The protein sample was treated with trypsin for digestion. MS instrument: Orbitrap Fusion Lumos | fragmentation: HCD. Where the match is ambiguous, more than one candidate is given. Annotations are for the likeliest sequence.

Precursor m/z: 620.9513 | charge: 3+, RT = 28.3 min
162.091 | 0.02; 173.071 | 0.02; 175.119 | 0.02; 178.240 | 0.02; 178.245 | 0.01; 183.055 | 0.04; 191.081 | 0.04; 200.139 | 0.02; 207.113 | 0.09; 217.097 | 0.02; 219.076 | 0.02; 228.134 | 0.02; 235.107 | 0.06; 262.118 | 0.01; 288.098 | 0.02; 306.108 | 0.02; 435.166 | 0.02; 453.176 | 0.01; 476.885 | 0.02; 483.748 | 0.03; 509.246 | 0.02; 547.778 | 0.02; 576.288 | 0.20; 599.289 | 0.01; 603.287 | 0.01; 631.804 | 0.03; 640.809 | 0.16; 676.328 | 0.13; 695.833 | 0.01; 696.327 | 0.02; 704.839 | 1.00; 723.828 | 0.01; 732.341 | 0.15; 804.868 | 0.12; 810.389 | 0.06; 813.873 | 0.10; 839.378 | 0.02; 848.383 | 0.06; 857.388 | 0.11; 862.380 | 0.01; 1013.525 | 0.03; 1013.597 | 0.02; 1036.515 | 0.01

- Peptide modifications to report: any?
  Yes. Present: dioxidation on W3.

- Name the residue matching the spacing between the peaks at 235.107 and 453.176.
  For a gap of 218.069, the match is tryptophan (W) with dioxidation, with residue mass 218.069.

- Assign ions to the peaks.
  175.12: y1 +R; 509.25: y5; 810.39: y8 +PGF; 483.75: y9 2+ +R; 547.78: y10 2+ +Q; 576.29: y11 2+ +G; 640.81: y12 2+ +E; 676.33: y13 2+ +A; 704.84: y14 2+ +G; 813.87: y15 2+ +W(diox); 857.39: y16 2+ +S; 235.11: b2 +FS; 453.18: b3 +W(diox); 631.80: y12-H2O 2+; 695.83: y14-H2O 2+; 696.33: y14-NH3 2+; 804.87: y15-H2O 2+; 848.38: y16-H2O 2+; 217.10: b2-H2O; 435.17: b3-H2O; 207.11: a2; 262.12: int. GFG; 288.10: int. SW(diox)-H2O; 306.11: int. SW(diox)

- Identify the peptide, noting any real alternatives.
  #1 FSW(diox)GAEGQRPGFGYGGR, 90%

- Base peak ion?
  That peak, m/z 704.839, is y14 2+: the last 14 residues (GAEGQRPGFGYGGR), charge 2+.